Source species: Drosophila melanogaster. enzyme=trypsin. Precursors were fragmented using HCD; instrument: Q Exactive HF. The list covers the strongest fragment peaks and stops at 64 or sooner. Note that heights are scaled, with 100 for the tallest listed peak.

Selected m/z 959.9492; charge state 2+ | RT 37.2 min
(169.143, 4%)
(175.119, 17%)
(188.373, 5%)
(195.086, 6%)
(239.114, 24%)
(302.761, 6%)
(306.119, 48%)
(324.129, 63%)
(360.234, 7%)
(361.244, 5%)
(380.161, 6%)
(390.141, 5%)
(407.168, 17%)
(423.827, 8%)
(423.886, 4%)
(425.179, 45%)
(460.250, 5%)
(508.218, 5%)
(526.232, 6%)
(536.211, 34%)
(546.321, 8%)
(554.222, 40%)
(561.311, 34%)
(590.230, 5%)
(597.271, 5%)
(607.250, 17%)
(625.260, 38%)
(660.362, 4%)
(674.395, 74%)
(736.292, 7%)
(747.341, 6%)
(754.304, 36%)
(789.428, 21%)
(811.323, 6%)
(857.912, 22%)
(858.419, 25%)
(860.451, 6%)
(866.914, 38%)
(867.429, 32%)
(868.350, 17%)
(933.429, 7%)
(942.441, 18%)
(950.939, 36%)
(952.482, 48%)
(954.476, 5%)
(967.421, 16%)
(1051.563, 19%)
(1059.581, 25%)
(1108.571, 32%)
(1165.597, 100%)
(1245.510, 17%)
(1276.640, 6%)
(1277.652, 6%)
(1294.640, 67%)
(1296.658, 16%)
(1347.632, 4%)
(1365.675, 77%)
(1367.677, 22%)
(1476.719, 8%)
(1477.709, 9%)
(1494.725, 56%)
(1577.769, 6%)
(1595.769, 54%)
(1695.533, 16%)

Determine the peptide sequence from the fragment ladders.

The precursor at m/z 959.9492, charge 2+, has a neutral mass of 1917.884 Da.

y-ion ladder, read starting at the C-terminus, from H2O plus a proton (19.018):
y1 175.119: +156.101 = R
y2 360.234: +185.115 = K(+57.02)
y4 561.311: +201.077 = maybe N + S; order not shown
y5 674.395: +113.084 = L/I
y6 789.428: +115.033 = D
y7 952.482: +163.054 = Y
y8 1051.563: +99.081 = V
y9 1108.571: +57.008 = G
y10 1165.597: +57.026 = G
y11 1294.640: +129.043 = E
y12 1365.675: +71.035 = A
y13 1494.725: +129.050 = E
y14 1595.769: +101.044 = T
Beyond the last y ion, up to the whole peptide (MH+): 323.12 = maybe H + W; order not shown

b series, reading in from the N-terminus, initial value a proton (1.007):
b 324.129: +323.122 = maybe H + W; order not shown
b 425.179: +101.050 = T
b 554.222: +129.043 = E
b 625.260: +71.038 = A
b 754.304: +129.044 = E
b 811.323: +57.019 = G
b 868.350: +57.027 = G
b 967.421: +99.071 = V
b 1245.510: +278.089 = maybe D + Y, or F + M, or M + M(+15.99); order not shown

Combined: <323.122>TEAEGGVYDL<201.077>K[+57.0215]R. These steps give only the mass of each gap. Leu and Ile weigh the same, so both are written L.

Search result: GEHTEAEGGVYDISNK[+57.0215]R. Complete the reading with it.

323.122: GEH, 323.123 by calculation
201.077: SN, 201.075 by calculation
Peptide mass: 1917.882 Da (calculated).

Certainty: good
Matched peaks:
175.119  y1+
360.234  y2+
561.311  y4+
674.395  y5+
789.428  y6+
952.482  y7+
1051.563  y8+
1108.571  y9+
1165.597  y10+
1294.640  y11+
1365.675  y12+
1494.725  y13+
1595.769  y14+
866.914  y15++
324.129  b3+
425.179  b4+
554.222  b5+
625.260  b6+
754.304  b7+
811.323  b8+
868.350  b9+
967.421  b10+
1245.510  b12+
1276.640  y11-H2O+
1476.719  y13-H2O+
1477.709  y13-NH3+
1577.769  y14-H2O+
857.912  y15-H2O++
858.419  y15-NH3++
306.119  b3-H2O+
407.168  b4-H2O+
536.211  b5-H2O+
607.250  b6-H2O+
736.292  b7-H2O+
950.939  precursor-H2O++
239.114  internal-HT
1277.652  y11-H2O+ iso1